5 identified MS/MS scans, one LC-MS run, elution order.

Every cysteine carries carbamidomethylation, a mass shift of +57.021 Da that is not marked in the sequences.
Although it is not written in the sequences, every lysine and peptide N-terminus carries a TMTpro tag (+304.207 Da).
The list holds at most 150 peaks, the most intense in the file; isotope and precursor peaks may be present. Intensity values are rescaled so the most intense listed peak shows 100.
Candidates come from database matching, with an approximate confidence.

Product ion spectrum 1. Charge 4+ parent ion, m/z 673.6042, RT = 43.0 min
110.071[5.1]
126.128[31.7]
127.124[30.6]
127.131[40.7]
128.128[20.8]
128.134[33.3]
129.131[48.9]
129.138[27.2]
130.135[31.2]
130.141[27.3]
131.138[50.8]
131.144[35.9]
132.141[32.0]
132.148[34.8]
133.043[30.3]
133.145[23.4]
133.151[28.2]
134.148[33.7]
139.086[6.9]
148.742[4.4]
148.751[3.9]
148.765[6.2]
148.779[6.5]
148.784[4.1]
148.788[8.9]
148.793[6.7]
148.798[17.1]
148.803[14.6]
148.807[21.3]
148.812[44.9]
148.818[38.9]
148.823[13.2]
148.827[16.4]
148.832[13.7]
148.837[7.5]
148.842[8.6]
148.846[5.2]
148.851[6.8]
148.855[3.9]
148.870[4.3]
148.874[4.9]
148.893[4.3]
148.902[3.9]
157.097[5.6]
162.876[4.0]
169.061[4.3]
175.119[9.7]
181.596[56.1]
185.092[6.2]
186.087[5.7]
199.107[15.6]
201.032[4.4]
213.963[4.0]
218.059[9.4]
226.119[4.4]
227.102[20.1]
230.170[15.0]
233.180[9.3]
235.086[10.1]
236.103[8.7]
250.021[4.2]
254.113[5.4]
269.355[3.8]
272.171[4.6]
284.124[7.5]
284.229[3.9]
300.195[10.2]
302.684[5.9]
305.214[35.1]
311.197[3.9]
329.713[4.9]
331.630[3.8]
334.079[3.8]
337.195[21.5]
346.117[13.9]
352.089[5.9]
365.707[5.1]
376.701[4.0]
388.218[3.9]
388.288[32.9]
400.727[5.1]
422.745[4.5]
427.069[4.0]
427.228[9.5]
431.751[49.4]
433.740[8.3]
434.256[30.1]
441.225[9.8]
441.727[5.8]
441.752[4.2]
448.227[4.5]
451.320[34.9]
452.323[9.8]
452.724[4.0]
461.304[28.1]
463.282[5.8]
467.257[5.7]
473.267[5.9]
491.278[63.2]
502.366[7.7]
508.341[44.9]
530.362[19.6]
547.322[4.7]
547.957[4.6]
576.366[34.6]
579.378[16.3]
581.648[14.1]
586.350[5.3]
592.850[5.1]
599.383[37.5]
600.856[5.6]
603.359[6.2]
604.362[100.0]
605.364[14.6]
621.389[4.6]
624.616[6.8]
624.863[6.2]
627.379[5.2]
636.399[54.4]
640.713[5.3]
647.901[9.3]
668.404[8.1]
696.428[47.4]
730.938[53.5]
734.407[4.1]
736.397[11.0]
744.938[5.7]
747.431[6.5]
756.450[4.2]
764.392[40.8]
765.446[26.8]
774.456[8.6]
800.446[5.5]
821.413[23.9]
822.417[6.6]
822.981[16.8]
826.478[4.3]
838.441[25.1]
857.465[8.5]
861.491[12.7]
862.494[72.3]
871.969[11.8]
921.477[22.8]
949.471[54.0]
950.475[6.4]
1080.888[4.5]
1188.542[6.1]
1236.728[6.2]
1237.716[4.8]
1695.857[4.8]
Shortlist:
  EGLCGQPSS[Phospho]PKPEGAGK - 0.95
Formula: C94[13C]21H191N24[15N]6O38PS | Intensity explained: 67% | Backbone bonds with an ion: 14 of 16 | Residues whose order the peaks leave open: P7-S9
Identified fragments: 126.128 is reporter; 127.124 is reporter; 127.131 is reporter; 128.128 is reporter; 128.134 is reporter; 129.131 is reporter; 129.138 is reporter; 130.135 is reporter; 130.141 is reporter; 131.138 is reporter; 131.144 is reporter; 132.141 is reporter; 132.148 is reporter; 133.043 is immonium C(cam); 133.145 is reporter; 133.151 is reporter; 134.148 is reporter; 157.097 is internal PS-CO; 185.092 is internal PS; 186.087 is internal GQ; 199.107 is internal PE-CO; 218.059 is internal CG; 226.119 is internal QP; 227.102 is internal PE; 284.124 is internal PEG; 305.214 is intact tag; 334.079 is internal PSS[Phospho]-H2O; 346.117 is internal CGQ; 352.089 is internal PSS[Phospho]; 422.745 is y6-H2O++; 431.751 is y6++; 434.256 is b1; 451.320 is y1; 452.323 is y1 13C; 463.282 is a2; 473.267 is b2-H2O; 491.278 is b2; 502.366 is internal PK-CO; 508.341 is y2; 530.362 is internal PK; 576.366 is a3; 579.378 is y3; 581.648 is y11+++; 586.350 is b3-H2O; 604.362 is b3; 605.364 is b3 13C; 636.399 is y4; 647.901 is y7++; 696.428 is y8++; 730.938 is y9-H3PO4++; 736.397 is a4; 747.431 is y5-H2O; 764.392 is b4; 765.446 is y5; 774.456 is y10-H3PO4++; 821.413 is b5; 822.417 is b5 13C; 822.981 is y11-H3PO4++; 862.494 is y6; 871.969 is y11++; 921.477 is a6; 949.471 is b6; 950.475 is b6 13C

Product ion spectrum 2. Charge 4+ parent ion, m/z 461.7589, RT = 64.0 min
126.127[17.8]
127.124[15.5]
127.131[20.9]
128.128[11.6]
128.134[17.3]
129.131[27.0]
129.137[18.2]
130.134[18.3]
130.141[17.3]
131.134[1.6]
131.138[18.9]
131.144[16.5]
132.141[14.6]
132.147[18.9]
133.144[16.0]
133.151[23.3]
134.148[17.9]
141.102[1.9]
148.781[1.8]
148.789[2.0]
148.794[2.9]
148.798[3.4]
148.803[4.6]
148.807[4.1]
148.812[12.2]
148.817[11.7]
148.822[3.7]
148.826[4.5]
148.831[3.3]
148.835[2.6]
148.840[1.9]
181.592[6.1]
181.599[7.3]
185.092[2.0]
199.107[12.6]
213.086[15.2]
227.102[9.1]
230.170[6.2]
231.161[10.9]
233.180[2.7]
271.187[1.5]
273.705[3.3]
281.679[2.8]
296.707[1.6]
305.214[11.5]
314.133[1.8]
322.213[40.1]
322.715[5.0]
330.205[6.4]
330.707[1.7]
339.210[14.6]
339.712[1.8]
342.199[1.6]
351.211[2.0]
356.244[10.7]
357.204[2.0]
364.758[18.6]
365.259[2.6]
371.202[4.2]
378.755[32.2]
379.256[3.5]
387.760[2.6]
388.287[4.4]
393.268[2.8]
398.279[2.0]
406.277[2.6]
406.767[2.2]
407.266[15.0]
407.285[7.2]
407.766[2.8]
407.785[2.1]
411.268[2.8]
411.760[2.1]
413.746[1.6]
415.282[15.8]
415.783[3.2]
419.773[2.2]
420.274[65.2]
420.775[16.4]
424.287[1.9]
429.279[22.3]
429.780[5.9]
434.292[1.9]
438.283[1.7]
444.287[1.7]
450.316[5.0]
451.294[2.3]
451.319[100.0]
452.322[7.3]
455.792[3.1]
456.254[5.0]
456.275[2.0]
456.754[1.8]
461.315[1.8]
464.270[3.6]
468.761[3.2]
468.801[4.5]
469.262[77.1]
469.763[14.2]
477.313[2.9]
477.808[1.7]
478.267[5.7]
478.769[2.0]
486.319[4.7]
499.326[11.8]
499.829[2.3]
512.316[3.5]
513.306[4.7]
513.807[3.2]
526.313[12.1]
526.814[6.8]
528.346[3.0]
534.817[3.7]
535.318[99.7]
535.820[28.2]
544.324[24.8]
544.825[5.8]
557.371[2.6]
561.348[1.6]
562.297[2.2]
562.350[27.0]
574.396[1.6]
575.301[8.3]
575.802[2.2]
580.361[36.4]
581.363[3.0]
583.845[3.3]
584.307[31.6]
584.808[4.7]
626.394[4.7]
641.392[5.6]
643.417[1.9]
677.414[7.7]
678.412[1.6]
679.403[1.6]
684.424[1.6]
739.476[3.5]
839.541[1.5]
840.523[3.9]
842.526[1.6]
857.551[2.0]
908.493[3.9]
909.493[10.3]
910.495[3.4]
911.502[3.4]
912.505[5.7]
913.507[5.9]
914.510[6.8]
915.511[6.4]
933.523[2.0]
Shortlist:
  RLS[Phospho]LTPDPEK - 0.99
Formula: C66[13C]14H137N16[15N]4O26P | Intensity explained: 67% | Backbone bonds with an ion: 7 of 9 | Residues whose order the peaks leave open: L4-T5, P6-D7
Identified fragments: 126.127 is reporter; 127.124 is reporter; 127.131 is reporter; 128.128 is reporter; 128.134 is reporter; 129.131 is reporter; 129.137 is reporter; 130.134 is reporter; 130.141 is reporter; 131.134 is reporter; 131.138 is reporter; 131.144 is reporter; 132.141 is reporter; 132.147 is reporter; 133.144 is reporter; 133.151 is reporter; 134.148 is reporter; 185.092 is internal PD-CO; 199.107 is internal TP; 213.086 is internal PD; 227.102 is internal PE; 231.161 is b1++; 281.679 is y2-H2O++; 305.214 is intact tag; 314.133 is internal TPD; 322.213 is b3-H3PO4++; 322.715 is b3-H3PO4++ 13C; 330.205 is y3-H2O++; 330.707 is y3-H2O++ 13C; 339.210 is y3++; 339.712 is y3++ 13C; 371.202 is b3++; 378.755 is b4-H3PO4++; 379.256 is b4-H3PO4++ 13C; 429.279 is b5-H3PO4++; 429.780 is b5-H3PO4++ 13C; 434.292 is y1-NH3; 451.319 is y1; 452.322 is y1 13C; 469.262 is b5-H2O++; 469.763 is b5-H2O++ 13C; 477.808 is b6-H3PO4++; 478.267 is b5++; 478.769 is b5++ 13C; 535.318 is b7-H3PO4++; 535.820 is b7-H3PO4++ 13C; 557.371 is b2-NH3; 562.350 is y2-H2O; 574.396 is b2; 575.301 is b7-H2O++; 575.802 is b7-H2O++ 13C; 580.361 is y2; 581.363 is y2 13C; 583.845 is b8-H3PO4++; 584.307 is b7++; 584.808 is b7++ 13C; 643.417 is b3-H3PO4; 677.414 is y3; 678.412 is y3 13C; 857.551 is b5-H3PO4

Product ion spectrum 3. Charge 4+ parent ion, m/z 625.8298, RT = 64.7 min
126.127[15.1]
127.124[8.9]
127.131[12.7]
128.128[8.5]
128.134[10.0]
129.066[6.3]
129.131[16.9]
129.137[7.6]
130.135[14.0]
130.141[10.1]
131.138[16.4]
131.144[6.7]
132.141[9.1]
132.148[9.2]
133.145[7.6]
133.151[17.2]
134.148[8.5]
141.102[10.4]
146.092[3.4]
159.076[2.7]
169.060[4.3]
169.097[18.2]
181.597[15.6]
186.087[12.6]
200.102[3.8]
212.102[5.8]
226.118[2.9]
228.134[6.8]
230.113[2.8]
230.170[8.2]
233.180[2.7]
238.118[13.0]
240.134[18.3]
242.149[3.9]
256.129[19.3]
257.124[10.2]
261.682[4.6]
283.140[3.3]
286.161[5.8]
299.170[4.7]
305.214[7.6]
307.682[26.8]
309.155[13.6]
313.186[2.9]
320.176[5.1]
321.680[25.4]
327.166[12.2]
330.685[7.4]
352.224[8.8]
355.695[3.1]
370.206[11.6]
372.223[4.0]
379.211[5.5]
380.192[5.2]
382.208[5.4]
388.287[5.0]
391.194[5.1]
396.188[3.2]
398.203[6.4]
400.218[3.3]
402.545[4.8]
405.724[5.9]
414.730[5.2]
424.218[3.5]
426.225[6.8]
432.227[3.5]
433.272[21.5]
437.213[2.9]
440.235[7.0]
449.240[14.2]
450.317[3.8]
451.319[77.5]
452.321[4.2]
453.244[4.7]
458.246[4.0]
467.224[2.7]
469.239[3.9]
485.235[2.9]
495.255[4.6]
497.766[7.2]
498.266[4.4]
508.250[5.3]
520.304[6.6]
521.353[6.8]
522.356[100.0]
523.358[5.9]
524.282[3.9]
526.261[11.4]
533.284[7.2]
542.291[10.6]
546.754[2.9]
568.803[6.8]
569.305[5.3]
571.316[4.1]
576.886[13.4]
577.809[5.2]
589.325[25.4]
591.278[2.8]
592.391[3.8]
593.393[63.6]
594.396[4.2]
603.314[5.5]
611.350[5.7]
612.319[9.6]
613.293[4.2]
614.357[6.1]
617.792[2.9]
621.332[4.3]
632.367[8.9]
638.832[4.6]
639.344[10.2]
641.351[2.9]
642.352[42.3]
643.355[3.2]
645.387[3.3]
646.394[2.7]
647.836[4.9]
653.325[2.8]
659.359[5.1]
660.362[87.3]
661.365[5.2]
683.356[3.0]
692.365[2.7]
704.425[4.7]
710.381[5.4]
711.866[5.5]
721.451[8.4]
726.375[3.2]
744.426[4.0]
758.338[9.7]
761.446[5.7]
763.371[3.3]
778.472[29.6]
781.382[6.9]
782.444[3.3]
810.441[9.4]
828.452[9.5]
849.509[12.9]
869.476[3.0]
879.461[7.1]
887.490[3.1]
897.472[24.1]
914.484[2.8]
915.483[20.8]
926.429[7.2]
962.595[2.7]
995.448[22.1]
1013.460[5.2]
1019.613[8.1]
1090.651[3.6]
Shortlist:
  QSS[Phospho]APASPAASAAGLAGQAAK - 0.95
  QS[Phospho]SAPASPAASAAGLAGQAAK - 0.05
Formula: C91[13C]14H177N26[15N]4O37P | Intensity explained: 63% | Backbone bonds with an ion: 14 of 20 | Residues whose order the peaks leave open: S3-A4, P5-A6, P8-A12
Identified fragments for the first candidate: 126.127 is reporter; 127.124 is reporter; 127.131 is reporter; 128.128 is reporter; 128.134 is reporter; 129.066 is internal AG; 129.131 is reporter; 129.137 is reporter; 130.135 is reporter; 130.141 is reporter; 131.138 is reporter; 131.144 is reporter; 132.141 is reporter; 132.148 is reporter; 133.145 is reporter; 133.151 is reporter; 134.148 is reporter; 141.102 is internal AP-CO; 159.076 is internal AS; 169.097 is internal AP; 186.087 is internal GQ; 200.102 is internal QA; 212.102 is internal AAS-H2O; 230.113 is internal AAS; 238.118 is internal PAS-H2O; 240.134 is internal APA; 242.149 is internal AGL; 256.129 is internal PAS; 257.124 is internal AGQ; 261.682 is y2++; 299.170 is internal GLAG; 305.214 is intact tag; 313.186 is internal AAGL; 327.166 is internal APAS; 370.206 is internal LAGQ; 398.203 is internal PAASA; 424.218 is internal PASPA; 433.272 is b1; 451.319 is y1; 452.321 is y1 13C; 469.239 is internal PAASAA; 495.255 is internal PASPAA; 520.304 is b2; 522.356 is y2; 523.358 is y2 13C; 589.325 is b3-H3PO4; 593.393 is y3; 594.396 is y3 13C; 621.332 is precursor-H2O++++; 660.362 is b4-H3PO4; 661.365 is b4-H3PO4 13C; 704.425 is y4-NH3; 721.451 is y4; 744.426 is y14++; 758.338 is b4; 761.446 is y5-NH3; 778.472 is y5; 828.452 is b6-H3PO4; 849.509 is y6; 915.483 is b7-H3PO4; 926.429 is b6; 962.595 is y7; 995.448 is b7-H2O; 1013.460 is b7; 1019.613 is y8; 1090.651 is y9

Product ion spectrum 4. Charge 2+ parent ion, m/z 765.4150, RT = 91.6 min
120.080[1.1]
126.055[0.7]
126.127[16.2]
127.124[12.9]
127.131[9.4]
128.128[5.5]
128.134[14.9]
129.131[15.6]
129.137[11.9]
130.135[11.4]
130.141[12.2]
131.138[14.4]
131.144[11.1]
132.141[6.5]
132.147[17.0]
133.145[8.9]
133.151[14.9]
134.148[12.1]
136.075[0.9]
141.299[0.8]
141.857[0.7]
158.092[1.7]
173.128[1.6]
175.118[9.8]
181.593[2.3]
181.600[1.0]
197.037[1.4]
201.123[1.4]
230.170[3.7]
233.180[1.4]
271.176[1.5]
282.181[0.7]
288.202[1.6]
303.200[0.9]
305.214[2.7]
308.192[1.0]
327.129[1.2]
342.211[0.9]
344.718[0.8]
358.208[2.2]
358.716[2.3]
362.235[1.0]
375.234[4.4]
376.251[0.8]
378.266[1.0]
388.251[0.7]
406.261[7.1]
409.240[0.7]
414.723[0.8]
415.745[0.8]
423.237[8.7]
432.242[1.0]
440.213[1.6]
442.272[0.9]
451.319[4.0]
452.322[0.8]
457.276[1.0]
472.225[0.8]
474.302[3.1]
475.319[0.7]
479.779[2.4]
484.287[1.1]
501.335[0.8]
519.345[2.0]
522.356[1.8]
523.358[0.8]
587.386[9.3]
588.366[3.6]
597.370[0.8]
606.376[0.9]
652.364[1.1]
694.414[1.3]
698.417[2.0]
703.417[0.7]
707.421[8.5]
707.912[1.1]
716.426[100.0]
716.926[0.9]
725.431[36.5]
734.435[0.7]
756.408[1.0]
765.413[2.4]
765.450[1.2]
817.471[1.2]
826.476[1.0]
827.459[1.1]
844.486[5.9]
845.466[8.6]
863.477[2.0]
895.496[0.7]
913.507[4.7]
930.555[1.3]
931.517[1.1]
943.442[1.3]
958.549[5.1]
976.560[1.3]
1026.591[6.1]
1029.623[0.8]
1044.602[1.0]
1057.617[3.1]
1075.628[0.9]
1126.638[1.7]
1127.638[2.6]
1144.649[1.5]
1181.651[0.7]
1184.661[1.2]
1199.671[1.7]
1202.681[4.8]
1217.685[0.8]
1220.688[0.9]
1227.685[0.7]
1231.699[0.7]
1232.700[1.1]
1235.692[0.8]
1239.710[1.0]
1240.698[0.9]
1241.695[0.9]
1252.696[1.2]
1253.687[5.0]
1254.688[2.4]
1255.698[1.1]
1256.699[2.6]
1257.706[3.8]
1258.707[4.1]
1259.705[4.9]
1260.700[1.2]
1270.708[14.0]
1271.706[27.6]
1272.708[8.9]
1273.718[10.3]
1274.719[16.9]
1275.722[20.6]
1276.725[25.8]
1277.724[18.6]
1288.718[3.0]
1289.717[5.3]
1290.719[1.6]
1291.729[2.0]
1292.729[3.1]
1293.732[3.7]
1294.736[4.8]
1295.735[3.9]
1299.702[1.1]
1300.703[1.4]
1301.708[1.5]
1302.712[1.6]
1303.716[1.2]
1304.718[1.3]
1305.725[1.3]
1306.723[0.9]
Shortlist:
  TLS[Phospho]QELVSLR - 0.99
Formula: C57[13C]7H114N15[15N]2O23P | Intensity explained: 54% | Backbone bonds with an ion: 9 of 9 | Residues whose order the peaks leave open: none
Identified fragments: 126.127 is reporter; 127.124 is reporter; 127.131 is reporter; 128.128 is reporter; 128.134 is reporter; 129.131 is reporter; 129.137 is reporter; 130.135 is reporter; 130.141 is reporter; 131.138 is reporter; 131.144 is reporter; 132.141 is reporter; 132.147 is reporter; 133.145 is reporter; 133.151 is reporter; 134.148 is reporter; 158.092 is y1-NH3; 173.128 is internal SL-CO; 175.118 is y1; 201.123 is internal SL; 271.176 is y2-NH3; 288.202 is y2; 305.214 is intact tag; 358.208 is y3-NH3; 358.716 is y6++; 375.234 is y3; 378.266 is a1; 406.261 is b1; 457.276 is y4-NH3; 474.302 is y4; 501.335 is b2-H2O; 519.345 is b2; 587.386 is y5; 588.366 is b3-H3PO4; 698.417 is y6-H2O; 716.426 is y6; 756.408 is precursor-H2O++; 765.413 is precursor++; 826.476 is y7-H2O; 827.459 is y7-NH3; 844.486 is y7; 845.466 is b5-H3PO4; 913.507 is y8-H3PO4; 943.442 is b5; 958.549 is b6-H3PO4; 1026.591 is y9-H3PO4; 1057.617 is b7-H3PO4; 1144.649 is b8-H3PO4

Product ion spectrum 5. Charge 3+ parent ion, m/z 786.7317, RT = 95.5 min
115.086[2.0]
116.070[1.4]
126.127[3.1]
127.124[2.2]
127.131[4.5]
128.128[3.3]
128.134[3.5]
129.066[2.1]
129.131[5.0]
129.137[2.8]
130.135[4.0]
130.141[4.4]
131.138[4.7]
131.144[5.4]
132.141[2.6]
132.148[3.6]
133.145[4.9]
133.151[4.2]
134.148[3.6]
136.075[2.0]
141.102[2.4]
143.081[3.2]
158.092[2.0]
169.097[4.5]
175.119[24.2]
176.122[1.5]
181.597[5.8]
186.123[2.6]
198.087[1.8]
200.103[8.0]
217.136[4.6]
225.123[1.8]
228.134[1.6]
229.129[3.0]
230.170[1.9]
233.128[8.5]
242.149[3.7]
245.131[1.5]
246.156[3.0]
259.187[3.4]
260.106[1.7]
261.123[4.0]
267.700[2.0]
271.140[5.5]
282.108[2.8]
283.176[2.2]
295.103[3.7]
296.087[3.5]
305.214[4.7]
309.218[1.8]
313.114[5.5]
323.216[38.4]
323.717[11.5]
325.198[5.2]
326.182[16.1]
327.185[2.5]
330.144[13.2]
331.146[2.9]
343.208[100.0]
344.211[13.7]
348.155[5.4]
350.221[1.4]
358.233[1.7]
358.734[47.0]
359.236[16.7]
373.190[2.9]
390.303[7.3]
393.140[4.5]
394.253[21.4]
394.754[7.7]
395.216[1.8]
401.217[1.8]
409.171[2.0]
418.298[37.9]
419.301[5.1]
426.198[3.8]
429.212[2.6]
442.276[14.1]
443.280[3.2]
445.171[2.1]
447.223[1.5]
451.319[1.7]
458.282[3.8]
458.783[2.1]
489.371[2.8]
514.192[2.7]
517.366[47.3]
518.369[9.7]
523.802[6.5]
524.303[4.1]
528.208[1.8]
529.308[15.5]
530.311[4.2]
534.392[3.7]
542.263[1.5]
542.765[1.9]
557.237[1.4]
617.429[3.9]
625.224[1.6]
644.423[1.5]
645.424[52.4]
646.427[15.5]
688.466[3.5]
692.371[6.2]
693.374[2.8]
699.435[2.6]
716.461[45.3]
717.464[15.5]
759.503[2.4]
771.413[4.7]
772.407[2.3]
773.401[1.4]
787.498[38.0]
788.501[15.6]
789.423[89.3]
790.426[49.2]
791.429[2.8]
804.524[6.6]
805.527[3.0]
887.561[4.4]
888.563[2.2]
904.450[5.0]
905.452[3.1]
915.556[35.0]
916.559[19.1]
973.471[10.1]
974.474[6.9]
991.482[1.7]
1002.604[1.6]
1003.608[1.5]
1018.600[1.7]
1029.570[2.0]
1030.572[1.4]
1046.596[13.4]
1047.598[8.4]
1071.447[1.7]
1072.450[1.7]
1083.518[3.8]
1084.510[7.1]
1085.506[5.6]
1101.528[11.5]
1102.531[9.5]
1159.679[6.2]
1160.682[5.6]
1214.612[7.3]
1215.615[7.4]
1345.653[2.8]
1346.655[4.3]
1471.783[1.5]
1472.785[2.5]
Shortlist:
  LVQAAQMLQS[Phospho]DPYSVPAR - 0.99
Formula: C94[13C]7H166N25[15N]2O33PS | Intensity explained: 74% | Backbone bonds with an ion: 16 of 17 | Residues whose order the peaks leave open: A5-Q6
Identified fragments: 115.086 is internal AA-CO; 126.127 is reporter; 127.124 is reporter; 127.131 is reporter; 128.128 is reporter; 128.134 is reporter; 129.131 is reporter; 129.137 is reporter; 130.135 is reporter; 130.141 is reporter; 131.138 is reporter; 131.144 is reporter; 132.141 is reporter; 132.148 is reporter; 133.145 is reporter; 133.151 is reporter; 134.148 is reporter; 136.075 is immonium Y; 141.102 is internal PA-CO; 143.081 is internal AA; 158.092 is y1-NH3; 169.097 is internal PA; 175.119 is y1; 176.122 is y1 13C; 200.103 is internal QA; 217.136 is internal ML-CO; 228.134 is internal VQ; 229.129 is y2-NH3; 233.128 is internal PY-CO; 242.149 is internal LQ; 245.131 is internal ML; 246.156 is y2; 260.106 is internal QM; 261.123 is internal PY; 271.140 is internal QAA; 305.214 is intact tag; 325.198 is y3-H2O; 326.182 is y3-NH3; 327.185 is y3-NH3 13C; 330.144 is internal PYS-H2O; 331.146 is internal PYS-H2O 13C; 343.208 is y3; 344.211 is y3 13C; 348.155 is internal PYS; 373.190 is internal QML; 390.303 is a1; 395.216 is y7++; 418.298 is b1; 419.301 is b1 13C; 442.276 is y4; 443.280 is y4 13C; 447.223 is internal PYSV; 489.371 is a2; 517.366 is b2; 518.369 is b2 13C; 529.308 is y5; 530.311 is y5 13C; 617.429 is a3; 645.424 is b3; 646.427 is b3 13C; 688.466 is a4; 692.371 is y6; 693.374 is y6 13C; 699.435 is b4-NH3; 716.461 is b4; 717.464 is b4 13C; 771.413 is y7-H2O; 789.423 is y7; 790.426 is y7 13C; 791.429 is y7 13C2; 887.561 is a6; 888.563 is a6 13C; 904.450 is y8; 905.452 is y8 13C; 915.556 is b6; 916.559 is b6 13C; 973.471 is y9-H3PO4; 974.474 is y9-H3PO4 13C; 1018.600 is a7; 1029.570 is b7-NH3; 1030.572 is b7-NH3 13C; 1046.596 is b7; 1047.598 is b7 13C; 1071.447 is y9; 1072.450 is y9 13C; 1101.528 is y10-H3PO4; 1102.531 is y10-H3PO4 13C; 1159.679 is b8; 1160.682 is b8 13C; 1214.612 is y11-H3PO4; 1215.615 is y11-H3PO4 13C; 1345.653 is y12-H3PO4; 1346.655 is y12-H3PO4 13C; 1471.783 is b11-H3PO4; 1472.785 is b11-H3PO4 13C

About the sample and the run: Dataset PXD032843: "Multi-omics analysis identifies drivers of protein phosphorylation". The sample is from Mus musculus. Sample conditions: strain: Collaborative Cross strains (mixed in multiplex); material: heart; treatment: fasted 6 hours; extract: Fe-NTA phosphopeptide enrichment; multiplexed samples: male and female mice of 58 Collaborative Cross strains plus pooled reference. Digestion protease: trypsin. Peptides were fragmented with HCD.